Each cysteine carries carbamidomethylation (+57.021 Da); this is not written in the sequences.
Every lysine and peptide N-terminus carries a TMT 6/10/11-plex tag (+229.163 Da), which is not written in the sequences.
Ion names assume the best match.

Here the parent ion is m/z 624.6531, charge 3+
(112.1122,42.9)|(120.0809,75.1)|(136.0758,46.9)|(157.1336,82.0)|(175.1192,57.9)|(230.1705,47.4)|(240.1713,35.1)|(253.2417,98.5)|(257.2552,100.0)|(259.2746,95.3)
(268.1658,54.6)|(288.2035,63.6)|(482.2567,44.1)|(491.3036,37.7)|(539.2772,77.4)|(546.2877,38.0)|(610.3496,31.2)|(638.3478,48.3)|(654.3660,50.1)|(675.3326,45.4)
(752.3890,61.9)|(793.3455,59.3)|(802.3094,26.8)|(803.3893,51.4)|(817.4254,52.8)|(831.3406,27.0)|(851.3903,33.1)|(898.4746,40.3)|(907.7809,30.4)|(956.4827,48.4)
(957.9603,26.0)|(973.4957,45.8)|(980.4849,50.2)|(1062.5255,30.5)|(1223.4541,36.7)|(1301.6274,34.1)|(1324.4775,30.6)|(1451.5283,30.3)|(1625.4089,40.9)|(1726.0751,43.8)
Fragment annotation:
* 120.0809 = imm(F)
* 175.1192 = y1
* 230.1705 = whole tag
* 482.2567 = b2
* 539.2772 = b3
* 546.2877 = y4
* 610.3496 = a4
* 638.3478 = b4
* 675.3326 = y5
* 752.3890 = b5
* 803.3893 = y6
* 956.4827 = b7
* 973.4957 = y8
Peptide matches: {"HDGVNFGIQELEER": "confident, 99%"}
Precursor error: -0.1 ppm
Share of listed intensity explained: 34%
Species: Mytilus galloprovincialis

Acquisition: The sample is from Mytilus galloprovincialis. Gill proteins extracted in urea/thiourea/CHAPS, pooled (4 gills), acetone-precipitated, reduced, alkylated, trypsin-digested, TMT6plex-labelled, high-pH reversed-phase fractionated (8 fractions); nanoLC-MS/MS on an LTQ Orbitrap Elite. Sample details: run type: fraction series; material: gills; mixed conditions: control, solvent control (acetone) and TDCPP 10 µg/L at 7 and 28 days; extract: high pH reversed-phase peptide fraction; fraction: fraction 2. Enzyme used for proteolysis: trypsin. The instrument in this experiment was LTQ Orbitrap Elite.